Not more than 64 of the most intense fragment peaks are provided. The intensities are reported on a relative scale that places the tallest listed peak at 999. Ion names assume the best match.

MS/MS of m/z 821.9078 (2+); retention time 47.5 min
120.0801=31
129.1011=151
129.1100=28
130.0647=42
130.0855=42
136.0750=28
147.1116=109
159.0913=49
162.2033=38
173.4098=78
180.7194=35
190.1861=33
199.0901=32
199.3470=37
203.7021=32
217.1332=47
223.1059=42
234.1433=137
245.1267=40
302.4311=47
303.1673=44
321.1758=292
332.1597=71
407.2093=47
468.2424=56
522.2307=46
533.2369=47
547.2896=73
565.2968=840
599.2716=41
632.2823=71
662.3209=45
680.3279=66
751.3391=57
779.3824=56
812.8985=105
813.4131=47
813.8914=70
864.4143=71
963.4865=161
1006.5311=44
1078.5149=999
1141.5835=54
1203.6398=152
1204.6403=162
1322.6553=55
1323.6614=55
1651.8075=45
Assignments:
| m/z | ion |
|---|---|
| 147.11 | y1 |
| 234.14 | y2 |
| 321.18 | y3 |
| 468.24 | y4 |
| 565.30 | y5 |
| 680.33 | y6 |
| 779.38 | y7 |
| 407.21 | b3 |
| 522.23 | b4 |
| 751.34 | b6 |
| 864.41 | b7 |
| 963.49 | b8 |
| 1078.51 | b9 |
| 1322.66 | b11 |
| 129.10 | y1-18 |
| 130.09 | y1-17 |
| 303.17 | y3-18 |
| 547.29 | y5-18 |
| 662.32 | y6-18 |
| 632.28 | b5-18 |
| 223.11 | a2 |
| 812.90 | precursor-18^2 |
| 217.13 | internal PF-28 |
| 245.13 | internal PF |
| 332.16 | internal PFS |
| 120.08 | imm. F |
| 136.08 | imm. Y |
| 1323.66 | b11 iso1 |
Peptide call: SYRDQTIVDPFSSK 0.99
Molecular formula: C72H111N19O25
Calculated monoisotopic mass: 1641.7999 Da
Precursor error: +0.7 ppm
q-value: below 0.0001
Protein match: Structural maintenance of chromosomes protein 3 (SMC3, Q9UQE7)
Position in protein: 13-26
Protein's organism: Homo sapiens
Measured neutral mass: 1641.801 Da
Order taken from the database: S1-R3, Q5-T6

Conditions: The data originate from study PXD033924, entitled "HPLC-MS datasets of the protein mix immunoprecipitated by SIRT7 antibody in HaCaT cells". Species sampled: Homo sapiens. Conditions of this sample: strain: HaCaT; material: keratinocyte cell lysate; medium: DMEM with 10% fetal bovine serum. The digesting enzyme was trypsin. Spectra were acquired by HCD fragmentation; the instrument was Orbitrap Fusion.